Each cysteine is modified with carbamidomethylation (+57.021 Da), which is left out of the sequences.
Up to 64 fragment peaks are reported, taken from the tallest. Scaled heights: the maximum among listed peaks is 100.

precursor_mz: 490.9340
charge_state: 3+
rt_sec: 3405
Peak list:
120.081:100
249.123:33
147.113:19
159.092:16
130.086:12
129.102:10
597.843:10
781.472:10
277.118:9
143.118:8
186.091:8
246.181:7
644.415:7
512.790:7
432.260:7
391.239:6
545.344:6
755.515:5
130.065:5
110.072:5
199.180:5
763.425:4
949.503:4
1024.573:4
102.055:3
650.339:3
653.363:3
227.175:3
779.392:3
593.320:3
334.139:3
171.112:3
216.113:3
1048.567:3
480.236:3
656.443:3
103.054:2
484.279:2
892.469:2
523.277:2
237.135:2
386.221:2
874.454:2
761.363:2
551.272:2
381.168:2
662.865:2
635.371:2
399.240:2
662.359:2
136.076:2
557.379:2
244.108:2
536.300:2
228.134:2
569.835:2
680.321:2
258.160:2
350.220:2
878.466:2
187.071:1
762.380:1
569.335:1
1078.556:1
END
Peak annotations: 147.113 (y1 +K); 246.181 (y2 +V); 432.260 (y3 +W); 545.344 (y4 +I); 644.415 (y5 +V); 781.472 (y6 +H); 391.239 (y6++); 484.279 (y7++ +W); 1024.573 (y8 +G); 512.790 (y8++); 569.335 (y9++ +L); 597.843 (y10++ +G); 662.359 (y11++ +E); 277.118 (b2 +FE); 334.139 (b3 +G); 129.102 (y1-H2O); 130.086 (y1-NH3); 653.363 (y11-H2O++); 249.123 (a2); 143.118 (GL-CO internal); 171.112 (GL internal); 187.071 (EG internal); 216.113 (GW-CO internal); 228.134 (GLG internal); 237.135 (HV internal); 244.108 (GW internal); 350.220 (HVI internal); 381.168 (GWH internal); 399.240 (VIW internal); 480.236 (GWHV internal); 536.300 (WHVI internal); 102.055 (imm. E); 110.072 (imm. H); 120.081 (imm. F); 159.092 (imm. W); 569.835 (y9++ isotope); 662.865 (y11++ isotope)
Candidates, best first: {"FEGLGWHVIWVK": "99%"}
Theoretical neutral mass: 1469.7820 Da; Precursor error: -1.2 ppm; Precursor neutral mass: 1469.780 Da; Order taken from the database: none

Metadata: Proteolysis: trypsin. MS/MS acquired on Q Exactive HF.